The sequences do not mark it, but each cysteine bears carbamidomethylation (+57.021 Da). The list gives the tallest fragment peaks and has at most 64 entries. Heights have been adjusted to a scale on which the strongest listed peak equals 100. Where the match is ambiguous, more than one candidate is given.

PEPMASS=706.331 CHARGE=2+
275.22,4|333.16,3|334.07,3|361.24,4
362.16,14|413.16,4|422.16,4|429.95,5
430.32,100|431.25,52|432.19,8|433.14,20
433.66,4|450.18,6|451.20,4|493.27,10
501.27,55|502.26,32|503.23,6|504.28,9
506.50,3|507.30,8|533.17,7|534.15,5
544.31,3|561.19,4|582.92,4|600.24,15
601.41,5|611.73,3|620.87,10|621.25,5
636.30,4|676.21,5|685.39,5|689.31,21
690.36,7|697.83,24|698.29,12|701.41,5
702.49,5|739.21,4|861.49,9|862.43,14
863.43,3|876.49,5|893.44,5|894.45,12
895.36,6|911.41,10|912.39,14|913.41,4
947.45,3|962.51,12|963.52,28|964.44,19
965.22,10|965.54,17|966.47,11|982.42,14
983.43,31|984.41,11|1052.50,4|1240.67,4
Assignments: y3 +GTR at 333.16, y4 +P at 430.32, y5 +A at 501.27, y6 +V at 600.24, y7 +T at 701.41, y8 +C at 861.49, y9 +T at 962.51, b5 at 450.18, b9 at 911.41, b10 +A at 982.42, y4-NH3 at 413.16, b5-NH3 at 433.14, b6-H2O at 533.17, b9-H2O at 893.44, a5 at 422.16, prec-NH3(2+) at 698.29, y6 iso1 at 601.41
ID: TAGGYTCTVAPGTR
Conf.: 99%
PTMs: only the fixed ones
Formula: C58H94N18O21S
Cleavages seen: 7 of 13
Neutral mass: 1410.647 Da
Residues whose order the peaks leave open: T1-Y5, G12-R14

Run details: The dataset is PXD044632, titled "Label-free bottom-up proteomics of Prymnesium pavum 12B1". The sample was sourced from Prymnesium parvum. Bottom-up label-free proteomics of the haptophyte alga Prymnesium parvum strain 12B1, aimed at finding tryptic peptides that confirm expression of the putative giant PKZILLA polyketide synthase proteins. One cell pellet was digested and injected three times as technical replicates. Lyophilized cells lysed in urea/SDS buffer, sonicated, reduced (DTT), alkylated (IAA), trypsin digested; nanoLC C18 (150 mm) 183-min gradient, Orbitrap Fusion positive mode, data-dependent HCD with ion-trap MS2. Sample details: strain: 12B1; material: lyophilized cell pellet; extract: tryptic peptides (urea/SDS lysate). For digestion, trypsin was used. Instrument = Orbitrap Fusion; fragmentation = CID. The fragment scans are low resolution (about ±0.5 m/z).